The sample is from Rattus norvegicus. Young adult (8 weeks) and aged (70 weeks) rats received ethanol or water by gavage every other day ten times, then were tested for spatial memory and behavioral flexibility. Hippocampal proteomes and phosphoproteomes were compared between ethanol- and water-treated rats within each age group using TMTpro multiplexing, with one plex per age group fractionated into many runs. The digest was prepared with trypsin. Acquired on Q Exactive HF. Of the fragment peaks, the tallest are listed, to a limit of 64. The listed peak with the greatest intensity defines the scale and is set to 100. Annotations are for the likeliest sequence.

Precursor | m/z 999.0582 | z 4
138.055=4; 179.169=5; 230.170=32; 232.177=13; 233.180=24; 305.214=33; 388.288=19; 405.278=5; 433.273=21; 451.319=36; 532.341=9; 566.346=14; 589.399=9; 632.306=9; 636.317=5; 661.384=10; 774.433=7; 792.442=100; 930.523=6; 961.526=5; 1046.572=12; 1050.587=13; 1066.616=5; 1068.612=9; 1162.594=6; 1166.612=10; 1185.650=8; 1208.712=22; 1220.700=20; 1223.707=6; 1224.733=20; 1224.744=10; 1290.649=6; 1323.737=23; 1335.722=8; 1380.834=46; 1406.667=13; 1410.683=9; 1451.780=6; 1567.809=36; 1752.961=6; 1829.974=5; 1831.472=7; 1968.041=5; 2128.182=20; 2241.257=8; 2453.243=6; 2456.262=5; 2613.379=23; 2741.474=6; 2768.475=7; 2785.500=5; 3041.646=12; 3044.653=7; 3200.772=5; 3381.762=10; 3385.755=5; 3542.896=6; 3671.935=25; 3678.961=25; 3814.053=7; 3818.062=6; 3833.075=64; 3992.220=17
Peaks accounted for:
ion	m/z
y4	792.442
y7	1380.834
y1	451.319
b8	1567.809
intact tag	305.214
b14	2613.379
b6	1323.737
b5	1208.712
b1	433.273
b10	2128.182
y2	566.346
b3	661.384
y5	1224.744
internal-GVK[+304.2071]	589.399
b2	532.341
b12^2	1185.650
b11	2241.257
y4-H2O	774.433
y16-NH3	2768.475
y10	1752.961
b20	3542.896
a1	405.278
y16	2785.500
Ranked matches:
1. [+304.2071]-QVEK[+304.2071]N[+0.9840]DEDQK[+304.2071]IEQDGVK[+304.2071]PEDK[+304.2071] [0.99]
Modifications: a TMTpro tag on the N-terminus, a TMTpro tag on K4, deamidation on N5, a TMTpro tag on K10, a TMTpro tag on K17 and a TMTpro tag on K21
Mass error: +0.4 ppm
Intensity explained: 49%
Bonds covered: 14 of 20
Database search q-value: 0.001
Measured neutral mass: 3992.204 Da